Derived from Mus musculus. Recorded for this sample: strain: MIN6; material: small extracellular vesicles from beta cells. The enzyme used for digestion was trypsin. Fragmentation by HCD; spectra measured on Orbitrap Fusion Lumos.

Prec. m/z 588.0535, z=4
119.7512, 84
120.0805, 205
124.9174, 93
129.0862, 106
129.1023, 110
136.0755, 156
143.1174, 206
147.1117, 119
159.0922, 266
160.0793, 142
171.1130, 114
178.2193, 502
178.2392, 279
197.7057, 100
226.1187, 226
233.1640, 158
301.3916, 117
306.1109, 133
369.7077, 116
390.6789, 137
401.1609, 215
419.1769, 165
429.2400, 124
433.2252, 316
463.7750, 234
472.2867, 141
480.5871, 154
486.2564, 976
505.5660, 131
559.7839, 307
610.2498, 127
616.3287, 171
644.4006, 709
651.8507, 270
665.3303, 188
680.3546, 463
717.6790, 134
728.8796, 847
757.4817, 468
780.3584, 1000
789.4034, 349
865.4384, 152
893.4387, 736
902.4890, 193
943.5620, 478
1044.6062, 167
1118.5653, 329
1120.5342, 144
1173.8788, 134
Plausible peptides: {"AVEHLDDLPGALSELSD(-18.01)LHAHK": 0.50, "AVEHLDDLPGALSELS(-18.01)DLHAHK": 0.35}
The site of the modification is ambiguous.
Precursor neutral mass: 2348.185 Da
Identified fragments (best match): 129.1023 y1-H2O, 143.1174 a2, 147.1117 y1, 171.1130 b2, 226.1187 internal PGA, 390.6789 b7++, 486.2564 y14+++, 559.7839 b11++, 616.3287 b12++, 651.8507 y12++, 665.3303 b6, 680.3546 y13++, 728.8796 y14++, 780.3584 b7, 789.4034 y7, 893.4387 b8, 902.4890 y8, 1118.5653 b11